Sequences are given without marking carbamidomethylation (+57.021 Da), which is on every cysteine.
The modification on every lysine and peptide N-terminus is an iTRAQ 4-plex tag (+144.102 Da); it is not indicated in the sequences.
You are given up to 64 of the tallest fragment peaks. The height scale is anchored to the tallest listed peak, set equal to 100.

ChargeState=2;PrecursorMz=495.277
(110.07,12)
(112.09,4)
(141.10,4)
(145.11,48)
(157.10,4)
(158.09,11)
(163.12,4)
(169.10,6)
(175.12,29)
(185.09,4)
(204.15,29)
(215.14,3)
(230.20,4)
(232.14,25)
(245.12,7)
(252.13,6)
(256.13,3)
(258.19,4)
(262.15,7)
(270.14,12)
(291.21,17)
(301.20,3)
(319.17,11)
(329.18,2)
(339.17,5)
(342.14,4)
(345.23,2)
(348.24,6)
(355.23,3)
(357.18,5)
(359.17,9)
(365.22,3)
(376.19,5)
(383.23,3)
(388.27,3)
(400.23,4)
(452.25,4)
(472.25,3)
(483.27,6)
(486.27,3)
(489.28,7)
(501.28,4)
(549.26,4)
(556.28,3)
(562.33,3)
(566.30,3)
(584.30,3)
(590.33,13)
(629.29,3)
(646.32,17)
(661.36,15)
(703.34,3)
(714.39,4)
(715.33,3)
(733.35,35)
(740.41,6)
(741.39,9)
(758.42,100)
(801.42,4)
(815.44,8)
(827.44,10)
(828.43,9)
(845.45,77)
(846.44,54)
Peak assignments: 112.09 is imm. R-NH3, 141.10 is internal PA-CO, 145.11 is intact tag, 158.09 is y1-NH3, 169.10 is internal PA, 175.12 is y1, 204.15 is a1, 215.14 is internal TL, 232.14 is b1, 245.12 is y2-NH3, 252.13 is internal PAT-H2O, 262.15 is y2, 270.14 is internal PAT, 301.20 is a2, 329.18 is internal TLN, 359.17 is y3-NH3, 376.19 is y3, 383.23 is internal PATL, 400.23 is b3, 472.25 is y4-NH3, 483.27 is b4-H2O, 486.27 is p-H2O++, 489.28 is y4, 501.28 is b4, 584.30 is internal PATLNS, 590.33 is y5, 661.36 is y6, 740.41 is y7-H2O, 741.39 is y7-NH3, 758.42 is y7, 815.44 is b7
Likeliest peptide: SPATLNSR
Confidence in the match: firm
Theoretical neutral mass: 988.5423 Da
Share of listed intensity explained: 55%
Cleavages seen: 7 of 7
Source protein: Trypsin (P00761)
Species: Sus scrofa

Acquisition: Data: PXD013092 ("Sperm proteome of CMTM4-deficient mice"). Source species: Mus musculus. Cleaved with trypsin. For these measurements the instrument was Q Exactive.